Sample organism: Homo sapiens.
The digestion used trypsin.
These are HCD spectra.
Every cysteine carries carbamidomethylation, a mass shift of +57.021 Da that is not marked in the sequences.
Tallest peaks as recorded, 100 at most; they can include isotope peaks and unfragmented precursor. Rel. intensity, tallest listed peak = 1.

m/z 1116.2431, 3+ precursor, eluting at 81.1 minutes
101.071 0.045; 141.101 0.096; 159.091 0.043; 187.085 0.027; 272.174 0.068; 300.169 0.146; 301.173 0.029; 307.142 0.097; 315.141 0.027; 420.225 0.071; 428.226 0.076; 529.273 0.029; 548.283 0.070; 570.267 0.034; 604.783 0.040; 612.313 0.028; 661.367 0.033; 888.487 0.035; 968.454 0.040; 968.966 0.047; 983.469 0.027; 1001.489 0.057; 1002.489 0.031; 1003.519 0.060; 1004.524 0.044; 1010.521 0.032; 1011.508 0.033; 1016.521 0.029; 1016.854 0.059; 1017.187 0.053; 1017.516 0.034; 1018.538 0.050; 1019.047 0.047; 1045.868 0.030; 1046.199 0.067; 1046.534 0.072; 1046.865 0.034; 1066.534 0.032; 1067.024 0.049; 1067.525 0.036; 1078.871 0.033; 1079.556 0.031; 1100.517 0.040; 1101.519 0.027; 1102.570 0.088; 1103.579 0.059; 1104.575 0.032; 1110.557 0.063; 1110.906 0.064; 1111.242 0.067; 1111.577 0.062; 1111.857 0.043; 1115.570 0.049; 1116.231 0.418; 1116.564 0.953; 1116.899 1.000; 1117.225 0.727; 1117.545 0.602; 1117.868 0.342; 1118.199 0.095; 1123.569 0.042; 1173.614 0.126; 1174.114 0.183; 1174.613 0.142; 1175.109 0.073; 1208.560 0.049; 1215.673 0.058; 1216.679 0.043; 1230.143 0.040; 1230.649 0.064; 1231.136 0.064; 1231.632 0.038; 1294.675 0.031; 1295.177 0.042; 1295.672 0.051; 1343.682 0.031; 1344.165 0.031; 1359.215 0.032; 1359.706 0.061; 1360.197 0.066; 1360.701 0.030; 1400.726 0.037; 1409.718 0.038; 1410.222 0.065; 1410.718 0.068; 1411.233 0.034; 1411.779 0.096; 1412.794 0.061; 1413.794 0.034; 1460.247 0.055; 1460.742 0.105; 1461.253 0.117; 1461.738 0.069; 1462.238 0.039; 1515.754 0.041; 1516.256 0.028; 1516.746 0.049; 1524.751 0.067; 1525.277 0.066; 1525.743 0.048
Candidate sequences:
1. LWQTTEEIPKRETYCPVIVDNLIQLCK (secure)
Monoisotopic mass: 3345.7101 Da
Mass error: -0.8 ppm
Intensity explained: 71%
Taxon: Homo sapiens
Precursor neutral mass: 3345.707 Da
Residues the ladder does not order: L1-W2, P9-C15, P16-V17, N21-L22, C26-K27
Assigned peaks: 1116.899 precursor+++ 13C2 | 1116.564 precursor+++ 13C | 1117.225 precursor+++ 13C3 | 1116.231 precursor+++ | 1174.114 y19++ 13C | 300.169 b2+ | 1174.613 y19++ 13C2 | 1173.614 y19++ | 1461.253 y24++ 13C2 | 1460.742 y24++ 13C | 307.142 y2+ | 1411.779 y12+ | 1102.570 y9+ | 428.226 b3+ | 1175.109 y19++ 13C3 | 420.225 y3+ | 548.283 y4+ | 1410.718 y23++ 13C2 | 272.174 a2+ | 1360.197 y22++ 13C2 | 1410.222 y23++ 13C | 1230.649 y20++ 13C | 1110.557 precursor-NH3+++ | 1359.706 y22++ 13C | 1412.794 y12+ 13C | 1003.519 y8+ | 1016.854 y25+++ 13C | 1103.579 y9+ 13C | 1215.673 y10+ | 1001.489 b8+ | 1460.247 y24++ | 1017.187 y25+++ 13C2 | 1295.672 y21++ 13C2 | 1516.746 y25-NH3++ 13C2 | 101.071 immonium Q | 1004.524 y8+ 13C | 159.091 immonium W | 1216.679 y10+ 13C | 1295.177 y21++ 13C | 1515.754 y25-NH3++ | 1230.143 y20++ | 968.454 b15++ | 1409.718 y23++ | 1400.726 y23-H2O++ | 888.487 y7+ | 1017.516 y25+++ 13C3 | 1413.794 y12+ 13C2 | 661.367 y5+ | 1359.215 y22++ | 1066.534 b17++ | 1104.575 y9+ 13C2 | 1002.489 b8+ 13C | 1343.682 b22++ | 1294.675 y21++ | 1360.701 y22++ 13C3 | 529.273 b4+ | 301.173 b2+ 13C | 1016.521 y25+++ | 612.313 b5-H2O+ | 1516.256 y25-NH3++ 13C | 983.469 b8-H2O+ | 315.141 internal WQ